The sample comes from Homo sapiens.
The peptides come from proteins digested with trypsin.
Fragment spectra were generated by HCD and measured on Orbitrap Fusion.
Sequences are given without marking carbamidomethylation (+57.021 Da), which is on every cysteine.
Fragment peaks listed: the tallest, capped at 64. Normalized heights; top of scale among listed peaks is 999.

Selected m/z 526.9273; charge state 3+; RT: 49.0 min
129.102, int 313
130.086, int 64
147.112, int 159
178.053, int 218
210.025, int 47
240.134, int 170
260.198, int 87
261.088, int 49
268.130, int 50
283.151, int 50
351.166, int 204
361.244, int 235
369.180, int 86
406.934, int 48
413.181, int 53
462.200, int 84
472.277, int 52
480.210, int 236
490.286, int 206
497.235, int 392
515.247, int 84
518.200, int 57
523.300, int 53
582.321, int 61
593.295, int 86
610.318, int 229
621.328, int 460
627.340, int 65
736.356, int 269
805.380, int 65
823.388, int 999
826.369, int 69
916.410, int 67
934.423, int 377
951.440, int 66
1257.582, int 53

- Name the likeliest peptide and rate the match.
  EKEQLQSDMETLK [0.99]

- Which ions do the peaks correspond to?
  * 129.102 = y1-H2O
* 130.086 = y1-NH3
* 147.112 = y1
* 240.134 = b2-H2O
* 260.198 = y2
* 361.244 = y3
* 369.180 = b3-H2O
* 472.277 = y4-H2O
* 490.286 = y4
* 497.235 = b4-H2O
* 515.247 = b4
* 610.318 = b5-H2O
* 621.328 = y5
* 736.356 = y6
* 805.380 = y7-H2O
* 823.388 = y7
* 934.423 = y8-NH3
* 951.440 = y8

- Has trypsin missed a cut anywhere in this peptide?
  1 altogether: after K2.